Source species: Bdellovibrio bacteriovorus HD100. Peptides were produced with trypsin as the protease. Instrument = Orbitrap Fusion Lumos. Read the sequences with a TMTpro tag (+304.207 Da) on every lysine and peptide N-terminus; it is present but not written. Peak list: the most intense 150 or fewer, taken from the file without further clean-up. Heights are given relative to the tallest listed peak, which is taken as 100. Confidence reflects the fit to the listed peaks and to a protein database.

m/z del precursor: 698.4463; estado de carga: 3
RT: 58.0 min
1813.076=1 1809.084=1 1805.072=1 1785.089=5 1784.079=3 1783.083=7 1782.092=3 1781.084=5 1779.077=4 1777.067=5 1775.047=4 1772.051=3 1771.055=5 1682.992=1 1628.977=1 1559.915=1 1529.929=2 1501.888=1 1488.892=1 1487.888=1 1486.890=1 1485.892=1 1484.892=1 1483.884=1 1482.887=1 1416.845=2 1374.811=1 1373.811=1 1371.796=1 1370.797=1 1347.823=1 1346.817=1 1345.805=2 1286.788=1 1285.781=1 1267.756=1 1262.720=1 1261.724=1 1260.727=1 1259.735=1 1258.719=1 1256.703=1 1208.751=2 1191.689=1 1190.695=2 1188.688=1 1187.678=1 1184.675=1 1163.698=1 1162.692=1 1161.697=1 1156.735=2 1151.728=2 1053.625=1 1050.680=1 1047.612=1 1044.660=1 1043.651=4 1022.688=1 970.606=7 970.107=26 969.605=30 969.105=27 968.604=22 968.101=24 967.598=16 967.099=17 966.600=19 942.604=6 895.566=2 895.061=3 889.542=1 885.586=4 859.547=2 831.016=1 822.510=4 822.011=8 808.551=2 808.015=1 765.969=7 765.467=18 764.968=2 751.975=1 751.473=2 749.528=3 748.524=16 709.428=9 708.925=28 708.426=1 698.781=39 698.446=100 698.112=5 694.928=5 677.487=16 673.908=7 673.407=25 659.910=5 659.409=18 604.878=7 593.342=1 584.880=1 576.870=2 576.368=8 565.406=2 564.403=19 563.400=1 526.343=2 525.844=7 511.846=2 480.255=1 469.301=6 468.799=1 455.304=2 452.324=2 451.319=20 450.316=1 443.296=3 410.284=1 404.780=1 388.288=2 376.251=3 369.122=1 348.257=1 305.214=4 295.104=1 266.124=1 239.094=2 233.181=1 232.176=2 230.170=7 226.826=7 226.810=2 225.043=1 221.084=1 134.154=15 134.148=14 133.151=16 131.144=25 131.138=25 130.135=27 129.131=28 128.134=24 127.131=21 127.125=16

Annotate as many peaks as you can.
698.446 = precursor+++, 698.781 = precursor+++ 13C, 708.925 = b8++, 129.131 = reporter ion, 130.135 = reporter ion, 131.138 = reporter ion, 131.144 = reporter ion, 673.407 = b7++, 128.134 = reporter ion, 127.131 = reporter ion, 451.319 = y1+, 564.403 = y2+, 765.467 = b9++, 677.487 = y3+, 127.125 = reporter ion, 133.151 = reporter ion, 748.524 = y4+, 134.154 = reporter ion, 134.148 = reporter ion, 709.428 = b8++ 13C, 822.011 = b10++, 576.368 = b5++, 604.878 = b6++, 765.969 = b9++ 13C, 673.908 = b7++ 13C, 525.844 = b4++, 469.301 = b3++, 942.604 = y6+, 822.510 = b10++ 13C, 1043.651 = y7+, 305.214 = tag ion, 885.586 = y5+, 376.251 = b1+, 749.528 = y4+ 13C, 443.296 = y5++, 1345.805 = b7+, 1208.751 = b6+, 1151.728 = b5+, 526.343 = b4++ 13C, 452.324 = y1+ 13C, 1529.929 = b9+, 565.406 = y2+ 13C, 576.870 = b5++ 13C, 1156.735 = y8+, 1416.845 = b8+, 859.547 = y10++, 808.551 = b2+, 1050.680 = b4+, 1285.781 = y9+, 266.124 = internal GHA, 1044.660 = y7+ 13C, 1022.688 = a4+, 404.780 = b2++, 1286.788 = y9+ 13C, 1346.817 = b7+ 13C, 1347.823 = b7+ 13C2, 348.257 = a1+

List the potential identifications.
AKELTGHALLK (99%)

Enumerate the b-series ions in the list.
b1, b2, b3, b4, b5, b6, b7, b8, b9 and b10.

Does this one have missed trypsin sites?
It contains 1, located after K2.

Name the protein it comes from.
Small ribosomal subunit protein uS4A (rpsD1, Q6MJ35), residues 84 to 94.